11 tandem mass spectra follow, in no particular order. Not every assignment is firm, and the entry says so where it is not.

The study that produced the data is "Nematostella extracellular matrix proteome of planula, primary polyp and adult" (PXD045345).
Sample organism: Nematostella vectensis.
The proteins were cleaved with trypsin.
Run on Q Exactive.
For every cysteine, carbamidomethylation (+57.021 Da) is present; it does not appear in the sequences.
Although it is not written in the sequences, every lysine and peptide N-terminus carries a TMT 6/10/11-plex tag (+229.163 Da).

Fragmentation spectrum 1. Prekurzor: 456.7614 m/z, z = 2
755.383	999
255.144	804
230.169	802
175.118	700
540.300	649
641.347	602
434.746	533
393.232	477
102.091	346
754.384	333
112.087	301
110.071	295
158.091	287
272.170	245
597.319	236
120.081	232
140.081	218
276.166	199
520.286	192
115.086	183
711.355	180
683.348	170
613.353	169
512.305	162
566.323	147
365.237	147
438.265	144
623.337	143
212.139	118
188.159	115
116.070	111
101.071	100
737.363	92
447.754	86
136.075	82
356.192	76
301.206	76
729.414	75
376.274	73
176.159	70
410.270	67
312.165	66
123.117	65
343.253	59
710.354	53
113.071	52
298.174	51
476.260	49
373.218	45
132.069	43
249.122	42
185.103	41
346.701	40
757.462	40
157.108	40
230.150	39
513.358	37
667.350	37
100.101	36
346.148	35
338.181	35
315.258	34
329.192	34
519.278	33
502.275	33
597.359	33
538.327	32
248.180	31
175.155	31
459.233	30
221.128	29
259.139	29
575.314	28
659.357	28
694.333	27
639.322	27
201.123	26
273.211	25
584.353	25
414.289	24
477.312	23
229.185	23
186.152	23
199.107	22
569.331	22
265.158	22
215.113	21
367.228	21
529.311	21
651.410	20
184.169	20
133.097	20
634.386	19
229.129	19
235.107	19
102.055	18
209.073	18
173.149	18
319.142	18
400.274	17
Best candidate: unassigned

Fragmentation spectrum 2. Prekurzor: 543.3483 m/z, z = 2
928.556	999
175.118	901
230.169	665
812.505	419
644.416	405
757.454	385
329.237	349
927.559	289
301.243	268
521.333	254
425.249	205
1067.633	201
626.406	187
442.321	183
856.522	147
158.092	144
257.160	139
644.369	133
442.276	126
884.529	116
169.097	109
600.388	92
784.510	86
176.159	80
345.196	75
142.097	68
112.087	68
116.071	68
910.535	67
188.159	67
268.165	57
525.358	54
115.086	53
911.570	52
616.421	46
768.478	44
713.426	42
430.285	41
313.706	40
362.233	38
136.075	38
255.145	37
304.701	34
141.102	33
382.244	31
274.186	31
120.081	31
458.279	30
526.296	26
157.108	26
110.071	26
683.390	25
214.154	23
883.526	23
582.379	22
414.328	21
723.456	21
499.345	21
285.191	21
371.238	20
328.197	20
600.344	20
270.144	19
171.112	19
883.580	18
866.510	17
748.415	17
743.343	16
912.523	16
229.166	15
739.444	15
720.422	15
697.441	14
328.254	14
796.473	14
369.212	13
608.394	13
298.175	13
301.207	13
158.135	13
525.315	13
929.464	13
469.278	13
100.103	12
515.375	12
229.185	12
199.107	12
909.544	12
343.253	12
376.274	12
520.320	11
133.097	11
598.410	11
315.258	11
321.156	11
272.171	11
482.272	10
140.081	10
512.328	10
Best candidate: VLTTPAVR
Reliability: 85%
Other candidates: something unlisted, probability 15%
Fragment ions: 112.087 = R-NH3 immonium, 141.102 = int(PA-CO), 157.108 = y1-H2O, 158.092 = y1-NH3, 169.097 = int(PA), 171.112 = int(AV), 175.118 = y1, 199.107 = int(TP), 230.169 = intact tag, 257.160 = y2-NH3, 268.165 = int(PAV), 270.144 = int(TPA), 274.186 = y2, 301.243 = a1, 328.197 = y3-NH3, 329.237 = b1, 369.212 = int(TPAV), 414.328 = a2, 425.249 = y4-NH3, 442.276 = y4, 442.321 = b2, 515.375 = a3, 525.315 = y5-H2O, 525.358 = b3-H2O, 526.296 = y5-NH3, 616.421 = a4, 626.406 = b4-H2O, 644.369 = y6, 644.416 = b4, 723.456 = b5-H2O, 739.444 = y7-H2O, 757.454 = y7, 784.510 = a6, 812.505 = b6, 883.580 = a7, 911.570 = b7

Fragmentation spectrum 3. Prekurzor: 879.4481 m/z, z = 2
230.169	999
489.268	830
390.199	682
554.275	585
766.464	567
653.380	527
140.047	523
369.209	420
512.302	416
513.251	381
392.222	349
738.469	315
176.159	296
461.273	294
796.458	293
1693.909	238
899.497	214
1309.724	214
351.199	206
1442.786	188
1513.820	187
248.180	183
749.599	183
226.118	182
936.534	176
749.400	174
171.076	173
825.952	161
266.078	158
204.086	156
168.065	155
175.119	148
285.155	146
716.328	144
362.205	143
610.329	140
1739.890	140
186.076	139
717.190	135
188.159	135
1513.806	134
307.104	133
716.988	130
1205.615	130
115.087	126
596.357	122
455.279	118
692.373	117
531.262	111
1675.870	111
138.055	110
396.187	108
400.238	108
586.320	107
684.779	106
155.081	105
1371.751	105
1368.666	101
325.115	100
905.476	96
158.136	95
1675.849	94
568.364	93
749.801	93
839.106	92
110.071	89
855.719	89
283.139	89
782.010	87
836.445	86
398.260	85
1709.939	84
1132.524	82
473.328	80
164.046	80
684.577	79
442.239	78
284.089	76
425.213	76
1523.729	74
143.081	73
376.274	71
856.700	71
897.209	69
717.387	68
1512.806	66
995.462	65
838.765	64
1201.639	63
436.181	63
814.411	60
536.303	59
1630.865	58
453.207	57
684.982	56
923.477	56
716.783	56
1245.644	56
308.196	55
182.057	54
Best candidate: none found

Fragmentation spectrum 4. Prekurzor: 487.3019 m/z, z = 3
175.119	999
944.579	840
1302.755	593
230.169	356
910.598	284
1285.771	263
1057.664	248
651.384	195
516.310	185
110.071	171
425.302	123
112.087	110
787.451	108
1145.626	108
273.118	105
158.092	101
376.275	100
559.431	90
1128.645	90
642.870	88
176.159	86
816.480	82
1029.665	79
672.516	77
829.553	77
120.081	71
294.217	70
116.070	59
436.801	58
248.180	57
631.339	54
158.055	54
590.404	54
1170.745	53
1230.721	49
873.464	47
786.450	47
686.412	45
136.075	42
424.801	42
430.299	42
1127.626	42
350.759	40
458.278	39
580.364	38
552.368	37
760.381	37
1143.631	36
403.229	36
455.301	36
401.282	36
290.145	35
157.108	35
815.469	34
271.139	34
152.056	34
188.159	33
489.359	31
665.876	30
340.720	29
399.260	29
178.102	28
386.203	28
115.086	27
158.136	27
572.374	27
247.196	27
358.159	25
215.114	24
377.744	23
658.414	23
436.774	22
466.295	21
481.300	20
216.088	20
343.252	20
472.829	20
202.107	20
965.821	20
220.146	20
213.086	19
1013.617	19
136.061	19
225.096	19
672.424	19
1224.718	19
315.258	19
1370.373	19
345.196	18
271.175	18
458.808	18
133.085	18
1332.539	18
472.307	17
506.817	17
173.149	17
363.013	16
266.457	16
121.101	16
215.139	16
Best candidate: KLEDDILR
Reliability: 80%
Other candidates: something unlisted, probability 20%
Fragment ions: 112.087 = R-NH3 immonium, 157.108 = y1-H2O, 158.092 = y1-NH3, 175.119 = y1, 230.169 = intact tag, 271.175 = y2-NH3, 294.217 = b1²⁺, 350.759 = b2²⁺, 358.159 = int(LED), 401.282 = y3, 481.300 = p-H2O³⁺, 516.310 = y4, 559.431 = a1, 631.339 = y5, 672.516 = a2, 760.381 = y6, 829.553 = b3, 873.464 = y7, 944.579 = b4, 1285.771 = b7

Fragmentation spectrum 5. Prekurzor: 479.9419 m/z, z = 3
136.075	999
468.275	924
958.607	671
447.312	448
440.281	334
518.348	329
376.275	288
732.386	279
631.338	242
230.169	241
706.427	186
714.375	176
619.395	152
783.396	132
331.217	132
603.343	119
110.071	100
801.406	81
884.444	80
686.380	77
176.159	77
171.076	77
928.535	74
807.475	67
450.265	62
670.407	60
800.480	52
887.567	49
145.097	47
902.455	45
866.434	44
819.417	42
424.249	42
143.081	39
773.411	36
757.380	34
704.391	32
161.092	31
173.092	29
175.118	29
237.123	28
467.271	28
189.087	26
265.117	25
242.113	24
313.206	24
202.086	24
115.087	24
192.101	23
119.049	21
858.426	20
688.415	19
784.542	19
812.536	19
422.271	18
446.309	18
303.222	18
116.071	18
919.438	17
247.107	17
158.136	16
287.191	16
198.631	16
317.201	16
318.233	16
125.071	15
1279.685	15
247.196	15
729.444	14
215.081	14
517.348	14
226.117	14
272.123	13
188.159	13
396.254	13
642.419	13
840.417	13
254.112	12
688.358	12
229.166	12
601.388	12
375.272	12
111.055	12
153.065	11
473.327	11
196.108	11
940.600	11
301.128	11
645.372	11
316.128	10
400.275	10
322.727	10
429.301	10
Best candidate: THYTSTAAK
Reliability: 99%
Fragment ions: 110.071 = H immonium, 115.087 = int(AA-CO), 136.075 = Y immonium, 143.081 = int(AA), 145.097 = int(TA-CO), 161.092 = int(TS-CO), 171.076 = int(TS-H2O), 173.092 = int(TA), 189.087 = int(TS), 230.169 = intact tag, 237.123 = int(YT-CO), 247.107 = int(YT-H2O), 265.117 = int(YT), 301.128 = int(HY), 303.222 = a1, 331.217 = b1, 376.275 = y1, 429.301 = y2-H2O, 440.281 = a2, 447.312 = y2, 450.265 = b2-H2O, 468.275 = b2, 518.348 = y3, 601.388 = y4-H2O, 603.343 = a3, 619.395 = y4, 631.338 = b3, 688.415 = y5-H2O, 704.391 = a4, 706.427 = y5, 714.375 = b4-H2O, 732.386 = b4, 801.406 = b5-H2O, 807.475 = y6, 819.417 = b5, 902.455 = b6-H2O

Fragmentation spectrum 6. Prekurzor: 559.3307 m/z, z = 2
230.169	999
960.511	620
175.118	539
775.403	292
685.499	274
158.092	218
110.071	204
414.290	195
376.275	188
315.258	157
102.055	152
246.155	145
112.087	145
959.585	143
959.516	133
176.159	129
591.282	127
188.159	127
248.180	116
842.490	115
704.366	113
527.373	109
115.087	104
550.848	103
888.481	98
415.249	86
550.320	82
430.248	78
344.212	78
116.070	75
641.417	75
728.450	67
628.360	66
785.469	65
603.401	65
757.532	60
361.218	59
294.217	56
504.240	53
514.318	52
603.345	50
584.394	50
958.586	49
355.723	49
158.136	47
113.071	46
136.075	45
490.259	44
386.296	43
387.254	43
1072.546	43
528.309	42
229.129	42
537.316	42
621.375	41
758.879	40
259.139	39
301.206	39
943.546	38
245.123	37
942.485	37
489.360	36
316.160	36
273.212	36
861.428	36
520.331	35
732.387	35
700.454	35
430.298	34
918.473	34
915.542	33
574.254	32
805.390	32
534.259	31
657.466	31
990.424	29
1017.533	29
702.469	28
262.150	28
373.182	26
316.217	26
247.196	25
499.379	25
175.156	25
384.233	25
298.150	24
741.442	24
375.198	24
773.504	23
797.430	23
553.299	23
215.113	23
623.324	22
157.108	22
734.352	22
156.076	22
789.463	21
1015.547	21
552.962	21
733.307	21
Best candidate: LALGGSGGTR
Reliability: 99%
Fragment ions: 112.087 = R-NH3 immonium, 157.108 = y1-H2O, 158.092 = y1-NH3, 175.118 = y1, 230.169 = intact tag, 259.139 = y2-NH3, 315.258 = a1, 316.160 = y3-NH3, 373.182 = y4-NH3, 386.296 = a2, 414.290 = b2, 499.379 = a3, 527.373 = b3, 534.259 = y6, 550.320 = p-H2O²⁺, 574.254 = y7-NH3, 584.394 = b4, 591.282 = y7, 641.417 = b5, 700.454 = a6, 704.366 = y8, 728.450 = b6, 775.403 = y9, 785.469 = b7, 842.490 = b8, 915.542 = a9, 943.546 = b9

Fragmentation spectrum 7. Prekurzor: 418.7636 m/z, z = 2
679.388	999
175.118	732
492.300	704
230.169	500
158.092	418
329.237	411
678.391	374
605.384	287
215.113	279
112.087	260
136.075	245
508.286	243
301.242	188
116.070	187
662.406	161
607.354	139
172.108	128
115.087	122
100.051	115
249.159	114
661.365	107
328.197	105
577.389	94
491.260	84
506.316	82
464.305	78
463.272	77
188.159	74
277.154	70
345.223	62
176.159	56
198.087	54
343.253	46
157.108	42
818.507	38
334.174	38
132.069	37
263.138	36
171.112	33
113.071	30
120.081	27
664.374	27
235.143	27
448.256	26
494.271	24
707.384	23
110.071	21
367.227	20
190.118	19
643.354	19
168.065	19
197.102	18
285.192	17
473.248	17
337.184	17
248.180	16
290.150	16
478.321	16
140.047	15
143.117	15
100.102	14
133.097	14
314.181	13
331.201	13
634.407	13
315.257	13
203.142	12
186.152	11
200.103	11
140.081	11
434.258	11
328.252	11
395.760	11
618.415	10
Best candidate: no peptide assigned

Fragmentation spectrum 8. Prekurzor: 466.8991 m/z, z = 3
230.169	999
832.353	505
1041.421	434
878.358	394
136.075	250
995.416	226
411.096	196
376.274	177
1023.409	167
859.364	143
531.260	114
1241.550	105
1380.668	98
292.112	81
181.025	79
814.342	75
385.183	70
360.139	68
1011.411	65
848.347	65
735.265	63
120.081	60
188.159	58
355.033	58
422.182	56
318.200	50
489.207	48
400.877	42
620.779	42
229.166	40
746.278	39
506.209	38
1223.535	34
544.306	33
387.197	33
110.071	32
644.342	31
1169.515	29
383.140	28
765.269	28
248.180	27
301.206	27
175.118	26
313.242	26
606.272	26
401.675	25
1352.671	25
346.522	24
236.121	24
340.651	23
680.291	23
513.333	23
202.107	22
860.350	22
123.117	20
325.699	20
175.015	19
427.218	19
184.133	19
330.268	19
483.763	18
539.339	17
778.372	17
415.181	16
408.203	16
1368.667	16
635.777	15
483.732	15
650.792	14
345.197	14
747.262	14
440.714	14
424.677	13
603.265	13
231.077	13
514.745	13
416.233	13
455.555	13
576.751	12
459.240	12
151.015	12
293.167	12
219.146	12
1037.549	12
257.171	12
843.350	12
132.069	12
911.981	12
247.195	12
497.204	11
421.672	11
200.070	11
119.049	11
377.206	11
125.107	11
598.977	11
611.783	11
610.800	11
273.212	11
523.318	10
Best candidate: no reliable match

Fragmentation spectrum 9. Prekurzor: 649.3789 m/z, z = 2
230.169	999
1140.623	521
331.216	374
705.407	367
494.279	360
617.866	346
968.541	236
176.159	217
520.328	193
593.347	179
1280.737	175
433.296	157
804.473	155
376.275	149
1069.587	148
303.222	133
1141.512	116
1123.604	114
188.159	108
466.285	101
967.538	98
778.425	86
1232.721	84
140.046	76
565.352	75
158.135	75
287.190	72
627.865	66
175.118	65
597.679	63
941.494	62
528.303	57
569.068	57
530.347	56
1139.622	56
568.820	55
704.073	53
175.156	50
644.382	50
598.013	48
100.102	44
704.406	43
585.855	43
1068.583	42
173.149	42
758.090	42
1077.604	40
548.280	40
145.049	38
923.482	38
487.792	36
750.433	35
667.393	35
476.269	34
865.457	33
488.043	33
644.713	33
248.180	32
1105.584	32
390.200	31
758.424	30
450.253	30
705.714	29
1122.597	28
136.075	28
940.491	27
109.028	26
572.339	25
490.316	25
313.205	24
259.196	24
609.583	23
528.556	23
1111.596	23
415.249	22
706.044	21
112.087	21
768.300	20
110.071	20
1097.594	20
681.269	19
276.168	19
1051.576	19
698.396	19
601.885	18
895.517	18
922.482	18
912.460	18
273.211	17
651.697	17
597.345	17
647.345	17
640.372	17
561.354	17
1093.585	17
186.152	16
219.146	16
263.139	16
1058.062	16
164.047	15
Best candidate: TYVGQSGK
Reliability: 80%
Other candidates: something unlisted, probability 20%
Fragment ions: 136.075 = Y immonium, 230.169 = intact tag, 303.222 = a1, 331.216 = b1, 376.275 = y1, 433.296 = y2, 466.285 = a2, 476.269 = b2-H2O, 494.279 = b2, 520.328 = y3, 565.352 = a3, 593.347 = b3, 640.372 = p-H2O²⁺, 705.407 = y5, 750.433 = a5, 778.425 = b5, 804.473 = y6, 865.457 = b6, 922.482 = b7, 967.538 = y7

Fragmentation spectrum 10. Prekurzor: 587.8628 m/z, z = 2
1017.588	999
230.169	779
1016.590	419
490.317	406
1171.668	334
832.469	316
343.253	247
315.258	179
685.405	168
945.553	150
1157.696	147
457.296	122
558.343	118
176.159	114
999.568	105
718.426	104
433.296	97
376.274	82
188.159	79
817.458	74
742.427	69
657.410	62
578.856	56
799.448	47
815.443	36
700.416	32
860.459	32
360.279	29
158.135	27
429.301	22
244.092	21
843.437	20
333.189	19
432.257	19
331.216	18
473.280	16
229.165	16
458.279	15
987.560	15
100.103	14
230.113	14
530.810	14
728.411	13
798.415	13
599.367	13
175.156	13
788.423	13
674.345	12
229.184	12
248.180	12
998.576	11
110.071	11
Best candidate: LNEVGGK
Reliability: 70%
Other candidates: something unlisted, probability 30%
Fragment ions: 230.169 = intact tag, 315.258 = a1, 343.253 = b1, 376.274 = y1, 429.301 = a2, 433.296 = y2, 457.296 = b2, 490.317 = y3, 558.343 = a3, 578.856 = p-H2O²⁺, 657.410 = a4, 685.405 = b4, 700.416 = y5-H2O, 718.426 = y5, 742.427 = b5, 799.448 = b6, 815.443 = y6-NH3, 832.469 = y6

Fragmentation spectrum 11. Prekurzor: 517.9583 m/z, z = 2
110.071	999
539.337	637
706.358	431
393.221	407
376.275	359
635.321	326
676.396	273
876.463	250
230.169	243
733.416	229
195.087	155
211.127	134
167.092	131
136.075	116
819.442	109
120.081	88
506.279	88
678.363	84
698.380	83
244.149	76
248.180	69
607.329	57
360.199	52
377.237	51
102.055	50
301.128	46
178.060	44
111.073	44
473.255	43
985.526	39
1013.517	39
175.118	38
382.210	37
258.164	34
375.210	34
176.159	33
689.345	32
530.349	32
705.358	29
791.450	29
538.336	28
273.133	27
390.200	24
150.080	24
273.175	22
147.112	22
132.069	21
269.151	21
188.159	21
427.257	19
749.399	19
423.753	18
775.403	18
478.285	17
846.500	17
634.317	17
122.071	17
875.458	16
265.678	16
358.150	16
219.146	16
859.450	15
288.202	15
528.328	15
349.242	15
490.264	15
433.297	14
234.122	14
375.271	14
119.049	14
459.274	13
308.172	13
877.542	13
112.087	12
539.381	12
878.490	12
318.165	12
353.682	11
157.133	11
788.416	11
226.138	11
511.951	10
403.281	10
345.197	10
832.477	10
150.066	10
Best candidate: no reliable match